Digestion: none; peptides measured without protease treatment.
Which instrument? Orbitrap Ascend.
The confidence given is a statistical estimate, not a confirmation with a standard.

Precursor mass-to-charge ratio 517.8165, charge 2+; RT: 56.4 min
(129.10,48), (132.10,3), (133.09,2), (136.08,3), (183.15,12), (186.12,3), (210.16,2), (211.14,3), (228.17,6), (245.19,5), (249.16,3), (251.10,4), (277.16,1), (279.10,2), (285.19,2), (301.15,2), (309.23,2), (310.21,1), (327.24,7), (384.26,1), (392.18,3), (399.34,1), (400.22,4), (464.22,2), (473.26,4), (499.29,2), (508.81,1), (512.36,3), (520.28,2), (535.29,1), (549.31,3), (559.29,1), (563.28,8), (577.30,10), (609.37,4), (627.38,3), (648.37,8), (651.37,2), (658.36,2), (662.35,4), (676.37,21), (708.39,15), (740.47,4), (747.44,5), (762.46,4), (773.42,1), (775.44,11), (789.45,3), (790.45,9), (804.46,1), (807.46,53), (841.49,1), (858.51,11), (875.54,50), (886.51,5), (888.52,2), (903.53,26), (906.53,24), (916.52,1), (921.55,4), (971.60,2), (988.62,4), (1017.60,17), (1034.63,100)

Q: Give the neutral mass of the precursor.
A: 1033.618 Da, found by subtracting 1.00728 from the m/z and multiplying the difference by 2.

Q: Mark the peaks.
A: 132.10 y1; 245.19 y2; 651.37 y5; 708.39 y6; 807.46 y7; 906.53 y8; 228.17 b2; 327.24 b3; 384.26 b4; 512.36 b5; 627.38 b6; 790.45 b7; 903.53 b8; 789.45 y7-H2O; 888.52 y8-H2O; 210.16 b2-H2O; 211.14 b2-NH3; 309.23 b3-H2O; 310.21 b3-NH3; 609.37 b6-H2O; 773.42 b7-NH3; 886.51 b8-NH3; 762.46 a7; 875.54 a8; 508.81 precursor-H2O++; 1034.63 precursor; 285.19 int VGK; 301.15 int GKD; 392.18 int DYL; 400.22 int VGKD; 464.22 int GKDY; 520.28 int KDYL; 136.08 imm Y

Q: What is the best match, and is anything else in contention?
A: KVVGKDYLL
Match confidence: 0.99

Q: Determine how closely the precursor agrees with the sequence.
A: theoretical_mz=517.8159; error=+1.2 ppm.

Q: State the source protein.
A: F-actin-capping protein subunit beta (CAPZB, P47756), residues 53 to 61.

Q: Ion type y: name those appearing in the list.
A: y1, y2, y5, y6, y7 and y8.